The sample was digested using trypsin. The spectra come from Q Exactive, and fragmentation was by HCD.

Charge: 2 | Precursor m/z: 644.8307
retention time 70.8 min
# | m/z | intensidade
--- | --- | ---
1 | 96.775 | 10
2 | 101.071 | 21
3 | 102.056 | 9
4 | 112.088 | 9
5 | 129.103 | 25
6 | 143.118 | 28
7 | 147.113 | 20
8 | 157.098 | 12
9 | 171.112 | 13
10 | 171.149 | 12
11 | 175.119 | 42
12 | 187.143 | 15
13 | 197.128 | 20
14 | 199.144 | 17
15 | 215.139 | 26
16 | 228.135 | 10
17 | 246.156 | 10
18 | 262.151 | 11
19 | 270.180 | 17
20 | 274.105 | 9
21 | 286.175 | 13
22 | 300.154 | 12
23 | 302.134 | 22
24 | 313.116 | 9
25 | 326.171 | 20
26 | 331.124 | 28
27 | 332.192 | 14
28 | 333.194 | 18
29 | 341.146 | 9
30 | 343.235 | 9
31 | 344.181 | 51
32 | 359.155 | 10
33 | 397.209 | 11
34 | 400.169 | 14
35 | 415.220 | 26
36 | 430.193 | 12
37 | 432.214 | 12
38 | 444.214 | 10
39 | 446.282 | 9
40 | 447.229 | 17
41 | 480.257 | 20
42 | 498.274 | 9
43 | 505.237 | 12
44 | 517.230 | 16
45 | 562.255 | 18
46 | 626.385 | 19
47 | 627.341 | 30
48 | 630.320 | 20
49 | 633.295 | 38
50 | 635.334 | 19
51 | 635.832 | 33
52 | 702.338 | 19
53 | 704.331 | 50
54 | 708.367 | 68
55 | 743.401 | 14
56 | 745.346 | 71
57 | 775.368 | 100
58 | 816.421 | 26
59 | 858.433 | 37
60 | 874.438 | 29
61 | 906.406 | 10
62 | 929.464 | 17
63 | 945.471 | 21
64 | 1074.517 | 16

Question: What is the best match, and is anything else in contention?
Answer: LTEAVAAADSQGR (confident)

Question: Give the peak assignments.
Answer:
immonium Q 101.07
immonium E 102.06
immonium R-NH3 112.09
y1 175.12
a2 187.14
b2-H2O 197.13
b2 215.14
internal-ADS 274.11
internal-EAV 300.15
internal-TEA 302.13
internal-DSQ-H2O 313.12
b3-H2O 326.17
internal-DSQ 331.12
b3 344.18
b4-H2O 397.21
b4 415.22
y4 447.23
y5 562.26
y6 633.30
y7 704.33
y8 775.37
y9 874.44
b10 929.46
y10 945.47
y11 1074.52

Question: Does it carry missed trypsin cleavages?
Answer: Missed cleavages: none.

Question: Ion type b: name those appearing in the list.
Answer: b2, b3, b4 and b10.

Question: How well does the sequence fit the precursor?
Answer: Theoretical m/z = 644.8282, thus error = +3.8 ppm.